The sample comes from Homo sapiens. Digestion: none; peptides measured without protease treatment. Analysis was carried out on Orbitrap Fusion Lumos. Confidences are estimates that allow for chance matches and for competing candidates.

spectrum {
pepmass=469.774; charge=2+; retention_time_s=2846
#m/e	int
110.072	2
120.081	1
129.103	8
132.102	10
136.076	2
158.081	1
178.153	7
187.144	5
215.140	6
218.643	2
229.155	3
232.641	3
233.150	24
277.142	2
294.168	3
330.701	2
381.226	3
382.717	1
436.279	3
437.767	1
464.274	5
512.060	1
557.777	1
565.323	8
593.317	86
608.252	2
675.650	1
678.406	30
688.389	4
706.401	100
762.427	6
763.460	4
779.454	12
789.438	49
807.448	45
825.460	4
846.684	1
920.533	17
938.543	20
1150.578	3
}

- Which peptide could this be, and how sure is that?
  HRGIELTL
Posterior probability: 0.98

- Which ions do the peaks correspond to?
  110.07 (immonium H) | 132.10 (y1) | 215.14 (y2-H2O) | 232.64 (b4^2) | 233.15 (y2) | 277.14 (b2-NH3) | 294.17 (b2) | 436.28 (a4) | 464.27 (b4) | 565.32 (a5) | 593.32 (b5) | 678.41 (a6) | 688.39 (b6-H2O) | 706.40 (b6) | 779.45 (a7) | 789.44 (b7-H2O) | 807.45 (b7) | 938.54 (prec)

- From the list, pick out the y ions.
  y1 and y2.

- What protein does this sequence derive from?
  Serine hydroxymethyltransferase, cytosolic (SHMT1, P34896), residues 426 to 433.

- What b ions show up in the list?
  b2, b4, b5, b6 and b7.

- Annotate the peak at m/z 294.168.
  Ion b2 is the peak at m/z 294.168: the first 2 residues (HR), charge 1+.